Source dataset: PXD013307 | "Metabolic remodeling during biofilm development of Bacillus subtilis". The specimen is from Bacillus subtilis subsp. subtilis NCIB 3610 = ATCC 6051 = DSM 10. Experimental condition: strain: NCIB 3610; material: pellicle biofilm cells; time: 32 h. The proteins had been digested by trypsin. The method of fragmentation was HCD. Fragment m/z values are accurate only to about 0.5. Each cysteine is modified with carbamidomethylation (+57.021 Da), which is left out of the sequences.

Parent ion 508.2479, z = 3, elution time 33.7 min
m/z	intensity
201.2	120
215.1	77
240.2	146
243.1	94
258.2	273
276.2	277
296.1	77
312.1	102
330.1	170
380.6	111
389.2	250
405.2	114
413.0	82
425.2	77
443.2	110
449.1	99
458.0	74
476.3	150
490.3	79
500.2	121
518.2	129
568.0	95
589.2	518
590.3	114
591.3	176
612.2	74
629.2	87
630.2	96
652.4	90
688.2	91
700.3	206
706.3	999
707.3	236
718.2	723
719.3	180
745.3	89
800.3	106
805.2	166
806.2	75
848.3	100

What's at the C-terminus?
Lysine [K].

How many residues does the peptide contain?
Its length is 13 residues.

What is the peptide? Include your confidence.
KEFADDVEAEIEK
How sure: confident, 99%

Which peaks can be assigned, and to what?
y2 = 276.2 | y3 = 389.2 | y4 = 518.2 | y5 = 589.2 | y6 = 718.2 | b2 = 258.2 | b3 = 405.2 | b4 = 476.3 | b5 = 591.3 | b5++ = 296.1 | b6 = 706.3 | b7 = 805.2 | b10++ = 568.0 | b2-H2O = 240.2 | y5 13C = 590.3 | b6 13C = 707.3 | y6 13C = 719.3 | b7 13C = 806.2

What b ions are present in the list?
b2, b3, b4, b5, b6, b7 and b10.

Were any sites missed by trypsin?
Uncut after K1; total 1.